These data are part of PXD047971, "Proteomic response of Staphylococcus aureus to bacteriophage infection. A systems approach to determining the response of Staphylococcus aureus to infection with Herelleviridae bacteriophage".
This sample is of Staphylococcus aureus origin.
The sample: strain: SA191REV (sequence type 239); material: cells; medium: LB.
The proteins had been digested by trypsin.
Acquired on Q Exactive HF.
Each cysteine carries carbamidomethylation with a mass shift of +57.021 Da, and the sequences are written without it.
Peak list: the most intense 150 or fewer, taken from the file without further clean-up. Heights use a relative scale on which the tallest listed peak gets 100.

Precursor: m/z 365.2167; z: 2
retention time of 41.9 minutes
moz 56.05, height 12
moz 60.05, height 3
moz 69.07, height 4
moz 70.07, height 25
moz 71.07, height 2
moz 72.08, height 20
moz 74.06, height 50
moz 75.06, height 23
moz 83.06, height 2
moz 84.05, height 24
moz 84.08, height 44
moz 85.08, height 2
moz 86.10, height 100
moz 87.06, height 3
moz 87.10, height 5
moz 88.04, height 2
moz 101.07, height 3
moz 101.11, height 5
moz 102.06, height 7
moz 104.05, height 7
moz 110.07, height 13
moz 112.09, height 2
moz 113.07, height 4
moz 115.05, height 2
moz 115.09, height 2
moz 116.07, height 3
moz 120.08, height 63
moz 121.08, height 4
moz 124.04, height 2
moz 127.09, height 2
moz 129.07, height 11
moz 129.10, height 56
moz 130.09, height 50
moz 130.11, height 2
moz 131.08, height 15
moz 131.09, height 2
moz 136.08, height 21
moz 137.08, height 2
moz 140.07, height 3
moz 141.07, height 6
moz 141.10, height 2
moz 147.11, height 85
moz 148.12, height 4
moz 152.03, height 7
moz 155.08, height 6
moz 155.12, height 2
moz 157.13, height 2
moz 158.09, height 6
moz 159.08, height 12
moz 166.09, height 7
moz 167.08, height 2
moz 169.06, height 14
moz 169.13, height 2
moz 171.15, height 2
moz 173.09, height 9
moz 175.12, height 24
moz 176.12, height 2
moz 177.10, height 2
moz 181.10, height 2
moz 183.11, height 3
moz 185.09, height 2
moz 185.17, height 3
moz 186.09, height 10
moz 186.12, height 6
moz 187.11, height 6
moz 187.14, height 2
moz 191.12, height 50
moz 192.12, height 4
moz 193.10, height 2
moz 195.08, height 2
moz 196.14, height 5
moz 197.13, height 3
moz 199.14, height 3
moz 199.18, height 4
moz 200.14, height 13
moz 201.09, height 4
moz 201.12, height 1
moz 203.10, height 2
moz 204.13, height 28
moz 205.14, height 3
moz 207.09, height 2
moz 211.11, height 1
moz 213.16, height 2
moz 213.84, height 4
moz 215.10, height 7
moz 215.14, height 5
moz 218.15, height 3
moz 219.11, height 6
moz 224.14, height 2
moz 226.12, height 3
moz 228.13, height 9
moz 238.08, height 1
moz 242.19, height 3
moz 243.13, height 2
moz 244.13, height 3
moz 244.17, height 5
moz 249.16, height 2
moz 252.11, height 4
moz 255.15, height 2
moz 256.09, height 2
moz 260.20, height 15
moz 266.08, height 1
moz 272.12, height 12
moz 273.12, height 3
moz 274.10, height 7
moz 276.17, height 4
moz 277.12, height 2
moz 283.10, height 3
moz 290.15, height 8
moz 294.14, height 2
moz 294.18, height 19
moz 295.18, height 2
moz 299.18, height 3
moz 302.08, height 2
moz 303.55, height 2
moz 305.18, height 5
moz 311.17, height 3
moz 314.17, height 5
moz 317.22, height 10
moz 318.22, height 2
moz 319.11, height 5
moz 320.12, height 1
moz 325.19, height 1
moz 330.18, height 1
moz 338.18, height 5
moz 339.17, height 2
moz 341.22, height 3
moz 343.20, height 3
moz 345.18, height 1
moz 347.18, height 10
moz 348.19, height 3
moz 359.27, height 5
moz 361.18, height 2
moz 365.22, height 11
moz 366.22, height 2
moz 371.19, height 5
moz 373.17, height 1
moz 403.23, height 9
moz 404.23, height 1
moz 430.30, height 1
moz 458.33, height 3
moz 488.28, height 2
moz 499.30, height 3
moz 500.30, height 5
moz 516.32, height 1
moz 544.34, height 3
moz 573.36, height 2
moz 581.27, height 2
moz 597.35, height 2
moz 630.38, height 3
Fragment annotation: 147.11 -> y1 +K | 204.13 -> y2 +G | 317.22 -> y3 +L | 430.30 -> y4 +L | 544.34 -> y5 +N | 129.07 -> b2 +GA | 186.09 -> b3 +G | 129.10 -> y1-18 | 130.09 -> y1-17 | 186.12 -> y2-18 | 187.11 -> y2-17 | 283.10 -> b4-17 | 101.07 -> a2 | 158.09 -> a3 | 365.22 -> prec(2+) | 341.22 -> int(NLL) | 84.08 -> immonium K-17 | 86.10 -> immonium L/I | 87.06 -> immonium N | 101.11 -> immonium K | 85.08 -> immonium K-17+i | 87.10 -> immonium L/I+i | 130.11 -> y1-18+i | 131.09 -> y1-17+i | 148.12 -> y1+i | 205.14 -> y2+i | 318.22 -> y3+i
Candidates:
* GAGNLLGK, probability 95%
PTMs: none; Elemental formula: C31H56N10O10; Monoisotopic mass: 728.4181 Da; Mass error: +1.0 ppm; Bonds covered: 6 of 7; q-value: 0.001; Measured neutral mass: 728.419 Da